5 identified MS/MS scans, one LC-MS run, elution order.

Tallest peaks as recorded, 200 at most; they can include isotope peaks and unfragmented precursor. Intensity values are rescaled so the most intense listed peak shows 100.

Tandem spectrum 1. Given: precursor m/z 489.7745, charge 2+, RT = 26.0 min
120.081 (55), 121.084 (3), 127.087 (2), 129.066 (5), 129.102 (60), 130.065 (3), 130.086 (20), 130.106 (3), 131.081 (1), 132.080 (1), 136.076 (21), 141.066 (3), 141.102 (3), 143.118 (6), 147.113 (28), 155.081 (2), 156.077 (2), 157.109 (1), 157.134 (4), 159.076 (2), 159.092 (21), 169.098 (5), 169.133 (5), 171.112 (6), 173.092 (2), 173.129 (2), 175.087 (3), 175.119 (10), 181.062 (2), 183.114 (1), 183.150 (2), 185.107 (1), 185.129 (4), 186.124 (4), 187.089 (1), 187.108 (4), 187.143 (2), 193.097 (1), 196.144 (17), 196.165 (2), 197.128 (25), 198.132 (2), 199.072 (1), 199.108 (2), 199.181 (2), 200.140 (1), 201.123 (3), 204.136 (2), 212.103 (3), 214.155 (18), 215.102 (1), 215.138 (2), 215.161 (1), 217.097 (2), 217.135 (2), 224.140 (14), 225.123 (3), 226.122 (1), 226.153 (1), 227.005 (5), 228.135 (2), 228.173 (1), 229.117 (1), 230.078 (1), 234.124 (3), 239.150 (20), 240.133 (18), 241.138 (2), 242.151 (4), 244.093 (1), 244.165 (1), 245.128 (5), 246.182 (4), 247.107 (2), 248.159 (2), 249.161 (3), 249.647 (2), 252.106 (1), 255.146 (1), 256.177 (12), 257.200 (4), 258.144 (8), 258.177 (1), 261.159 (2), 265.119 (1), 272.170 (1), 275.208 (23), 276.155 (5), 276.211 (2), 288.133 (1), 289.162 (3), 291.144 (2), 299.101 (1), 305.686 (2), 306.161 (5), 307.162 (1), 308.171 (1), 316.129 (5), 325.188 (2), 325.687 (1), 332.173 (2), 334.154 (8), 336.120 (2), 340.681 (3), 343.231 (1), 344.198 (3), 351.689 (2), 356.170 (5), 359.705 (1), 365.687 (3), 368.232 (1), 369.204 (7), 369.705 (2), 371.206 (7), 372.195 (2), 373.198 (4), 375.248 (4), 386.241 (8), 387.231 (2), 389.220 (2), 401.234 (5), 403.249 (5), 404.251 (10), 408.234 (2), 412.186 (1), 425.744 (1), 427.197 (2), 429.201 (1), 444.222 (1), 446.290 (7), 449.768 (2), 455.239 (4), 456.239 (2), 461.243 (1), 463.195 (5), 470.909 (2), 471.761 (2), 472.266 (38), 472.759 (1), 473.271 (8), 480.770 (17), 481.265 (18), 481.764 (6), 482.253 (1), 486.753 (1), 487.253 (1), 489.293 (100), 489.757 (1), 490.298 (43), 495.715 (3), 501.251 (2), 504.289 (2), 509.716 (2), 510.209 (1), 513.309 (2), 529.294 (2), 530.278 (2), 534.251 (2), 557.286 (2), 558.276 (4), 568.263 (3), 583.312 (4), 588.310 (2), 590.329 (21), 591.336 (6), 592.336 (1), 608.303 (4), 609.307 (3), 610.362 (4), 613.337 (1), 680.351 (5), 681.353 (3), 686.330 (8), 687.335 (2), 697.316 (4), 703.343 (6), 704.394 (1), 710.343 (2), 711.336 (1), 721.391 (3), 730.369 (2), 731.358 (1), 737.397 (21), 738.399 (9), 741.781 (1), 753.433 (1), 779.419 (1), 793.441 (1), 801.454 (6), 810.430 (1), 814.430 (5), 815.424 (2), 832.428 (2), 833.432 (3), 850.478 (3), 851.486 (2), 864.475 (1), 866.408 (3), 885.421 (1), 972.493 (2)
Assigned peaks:
- y1, 147.113
- y2, 275.208
- y3, 404.251
- y4, 590.329
- y5, 737.397
- y5(2+), 369.204
- y6, 850.478
- y6(2+), 425.744
- b2, 242.151
- b3, 389.220
- b6, 832.428
- y1-18, 129.102
- y1-17, 130.086
- y2-17, 258.177
- y3-18, 386.241
- b2-18, 224.140
- b2-17, 225.123
- b3-18, 371.206
- b3-17, 372.195
- b4-18, 557.286
- b4-17, 558.276
- b5-18, 686.330
- b6-18, 814.430
- a2, 214.155
- precursor-18(2+), 480.770
- precursor-17(2+), 481.265
- internal EK-18, 240.133
- internal EK, 258.144
- internal LF, 261.159
- internal WE-28, 288.133
- internal FW-28, 306.161
- internal WE, 316.129
- internal FW, 334.154
- internal WEK, 444.222
- internal FWE, 463.195
- Imm-F, 120.081
- Imm-W, 159.092
- Imm-F iso1, 121.084
- y1-18 iso1, 130.106
- internal EK-18 iso1, 241.138
- y2 iso1, 276.211
- internal FW-28 iso1, 307.162
- y5(2+) iso1, 369.705
- precursor-17(2+) iso1, 481.764
- y4 iso1, 591.336
- y4 iso2, 592.336
- b5-18 iso1, 687.335
- y5 iso1, 738.399
- y6 iso1, 851.486
Potential peptides:
- QLFWEKK | high, 99%

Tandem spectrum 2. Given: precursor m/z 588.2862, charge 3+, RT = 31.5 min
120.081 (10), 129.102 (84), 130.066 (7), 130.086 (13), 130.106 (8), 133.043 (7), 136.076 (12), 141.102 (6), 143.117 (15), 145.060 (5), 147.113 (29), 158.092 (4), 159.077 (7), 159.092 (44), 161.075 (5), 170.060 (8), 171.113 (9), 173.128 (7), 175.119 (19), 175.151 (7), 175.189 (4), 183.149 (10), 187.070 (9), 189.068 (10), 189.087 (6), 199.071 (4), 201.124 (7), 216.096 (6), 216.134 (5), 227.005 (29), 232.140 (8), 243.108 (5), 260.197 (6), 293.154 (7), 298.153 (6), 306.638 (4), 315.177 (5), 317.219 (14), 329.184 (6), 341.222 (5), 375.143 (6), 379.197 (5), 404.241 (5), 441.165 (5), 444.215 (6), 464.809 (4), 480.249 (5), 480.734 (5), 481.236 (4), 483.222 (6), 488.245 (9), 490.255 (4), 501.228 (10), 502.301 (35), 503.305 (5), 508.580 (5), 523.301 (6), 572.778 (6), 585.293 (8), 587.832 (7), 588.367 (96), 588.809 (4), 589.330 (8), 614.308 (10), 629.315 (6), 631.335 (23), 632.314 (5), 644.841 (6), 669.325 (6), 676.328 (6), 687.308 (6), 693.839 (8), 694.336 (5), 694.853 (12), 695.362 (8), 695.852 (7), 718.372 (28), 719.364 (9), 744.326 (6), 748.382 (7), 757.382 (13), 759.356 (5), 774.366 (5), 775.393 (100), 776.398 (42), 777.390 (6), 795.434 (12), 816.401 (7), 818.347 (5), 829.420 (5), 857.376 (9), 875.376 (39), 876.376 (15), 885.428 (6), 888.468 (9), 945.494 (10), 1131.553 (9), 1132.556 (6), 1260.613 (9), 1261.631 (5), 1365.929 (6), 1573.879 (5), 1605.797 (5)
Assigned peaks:
- y1, 147.113
- y2, 260.197
- y3, 317.219
- y5, 502.301
- y6, 631.335
- y7, 718.372
- y8, 775.393
- y9, 888.468
- y10, 945.494
- y12, 1131.553
- y13, 1260.613
- y14(2+), 694.853
- y16(2+), 816.401
- b2, 189.068
- b3, 375.143
- b7, 818.347
- b8, 875.376
- y1-18, 129.102
- y1-17, 130.086
- y6-17, 614.308
- y8-18, 757.382
- y8-18(2+), 379.197
- b8-18, 857.376
- a2, 161.075
- internal GL-28, 143.117
- internal GS, 145.060
- internal EG-28, 159.077
- internal GL, 171.113
- internal EG, 187.070
- internal GQG, 243.108
- Imm-W, 159.092
- y1-18 iso1, 130.106
- y5 iso1, 503.305
- y8 iso1, 776.398
- b8 iso1, 876.376
- y12 iso1, 1132.556
Potential peptides:
- MGWKEGEGLGSEGQGIK | high, 99%

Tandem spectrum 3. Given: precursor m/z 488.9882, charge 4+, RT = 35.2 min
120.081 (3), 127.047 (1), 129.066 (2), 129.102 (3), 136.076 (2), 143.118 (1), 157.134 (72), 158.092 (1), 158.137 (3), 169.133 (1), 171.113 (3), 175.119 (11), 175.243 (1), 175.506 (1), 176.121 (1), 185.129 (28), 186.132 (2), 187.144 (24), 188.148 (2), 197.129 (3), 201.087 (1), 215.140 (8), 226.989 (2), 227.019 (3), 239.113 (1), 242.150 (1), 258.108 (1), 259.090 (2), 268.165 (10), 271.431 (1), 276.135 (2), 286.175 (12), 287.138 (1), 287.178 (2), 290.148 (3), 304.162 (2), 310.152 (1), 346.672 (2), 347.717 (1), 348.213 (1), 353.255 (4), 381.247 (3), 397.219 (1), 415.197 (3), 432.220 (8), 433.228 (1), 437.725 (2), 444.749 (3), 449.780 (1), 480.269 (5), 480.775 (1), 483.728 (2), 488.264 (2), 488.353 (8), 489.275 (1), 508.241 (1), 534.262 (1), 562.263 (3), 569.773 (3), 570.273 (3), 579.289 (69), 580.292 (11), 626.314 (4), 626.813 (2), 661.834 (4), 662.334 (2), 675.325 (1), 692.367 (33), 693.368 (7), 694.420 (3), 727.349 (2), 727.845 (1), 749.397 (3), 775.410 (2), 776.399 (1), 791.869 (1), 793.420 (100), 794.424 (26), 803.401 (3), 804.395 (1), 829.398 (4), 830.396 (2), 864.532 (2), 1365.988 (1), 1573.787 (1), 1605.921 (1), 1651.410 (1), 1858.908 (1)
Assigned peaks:
- y1, 175.119
- y2, 290.148
- y6(2+), 346.672
- y7, 829.398
- y7(2+), 415.197
- y8(2+), 483.728
- y9(2+), 534.262
- y10(2+), 569.773
- y11(2+), 626.314
- y12(2+), 661.834
- y13(2+), 727.349
- y14(2+), 791.869
- b2, 171.113
- b3, 242.150
- y1-17, 158.092
- a2, 143.118
- Imm-F, 120.081
- y1 iso1, 176.121
- y10(2+) iso1, 570.273
- y11(2+) iso1, 626.813
- y12(2+) iso1, 662.334
- y13(2+) iso1, 727.845
- y7 iso1, 830.396
Potential peptides:
- LGAEEMALATHHPSAFDR | fairly high, 90%

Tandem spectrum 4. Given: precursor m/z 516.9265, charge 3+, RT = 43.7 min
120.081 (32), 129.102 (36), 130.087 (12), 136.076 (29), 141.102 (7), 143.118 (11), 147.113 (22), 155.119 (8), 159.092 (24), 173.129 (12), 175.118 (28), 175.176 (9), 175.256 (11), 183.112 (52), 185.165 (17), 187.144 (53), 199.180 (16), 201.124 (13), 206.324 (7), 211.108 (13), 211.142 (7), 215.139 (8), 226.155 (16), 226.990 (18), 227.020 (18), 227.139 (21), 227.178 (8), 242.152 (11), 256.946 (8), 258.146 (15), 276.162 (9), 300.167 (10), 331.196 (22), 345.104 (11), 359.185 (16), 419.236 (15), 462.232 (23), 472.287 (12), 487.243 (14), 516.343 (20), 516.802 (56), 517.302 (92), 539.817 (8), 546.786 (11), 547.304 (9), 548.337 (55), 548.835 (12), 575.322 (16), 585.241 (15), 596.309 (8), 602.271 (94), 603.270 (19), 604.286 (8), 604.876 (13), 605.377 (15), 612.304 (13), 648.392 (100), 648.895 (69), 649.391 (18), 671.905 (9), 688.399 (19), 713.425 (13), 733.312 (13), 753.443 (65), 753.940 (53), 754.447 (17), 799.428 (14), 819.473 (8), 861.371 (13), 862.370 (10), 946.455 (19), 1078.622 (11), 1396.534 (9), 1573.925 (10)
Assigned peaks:
- y1, 147.113
- y3, 462.232
- y4, 575.322
- y5, 688.399
- b3, 359.185
- b4, 487.243
- b5, 602.271
- b6, 733.312
- b7, 861.371
- y1-18, 129.102
- y1-17, 130.087
- y2-18, 258.146
- y6-17, 799.428
- b5-17, 585.241
- Imm-W, 159.092
- b5 iso1, 603.270
- b7 iso1, 862.370
Potential peptides:
- RAMQDMQLLWEK | high, 99%

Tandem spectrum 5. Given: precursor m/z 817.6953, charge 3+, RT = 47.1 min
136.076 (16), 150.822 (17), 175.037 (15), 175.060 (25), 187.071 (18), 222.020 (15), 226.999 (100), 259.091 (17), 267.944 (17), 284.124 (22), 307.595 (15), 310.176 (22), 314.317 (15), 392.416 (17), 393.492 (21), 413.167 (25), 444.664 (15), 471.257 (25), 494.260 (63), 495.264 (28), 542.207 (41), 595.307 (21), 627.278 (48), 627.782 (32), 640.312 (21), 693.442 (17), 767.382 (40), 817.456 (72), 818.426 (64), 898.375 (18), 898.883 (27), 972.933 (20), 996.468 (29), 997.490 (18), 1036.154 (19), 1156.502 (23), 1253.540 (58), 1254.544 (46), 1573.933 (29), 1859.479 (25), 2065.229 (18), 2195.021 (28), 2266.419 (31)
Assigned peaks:
- y2, 310.176
- y4, 494.260
- y5, 595.307
- y7, 767.382
- y9, 996.468
- y10, 1156.502
- y11, 1253.540
- y11(2+), 627.278
- b5, 471.257
- b6-17, 640.312
- internal PGE, 284.124
- internal PGEE, 413.167
- internal PGEEE, 542.207
- Imm-Y, 136.076
- y4 iso1, 495.264
- y11(2+) iso1, 627.782
- y11 iso1, 1254.544
Potential peptides:
- SLGNVWPGEEEPC[Carbamidomethyl]NDATTPSYK | fairly high, 90%

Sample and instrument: Sample organism: Homo sapiens. The protease used was trypsin. Spectra were acquired by HCD fragmentation; the instrument was Orbitrap Exploris 480.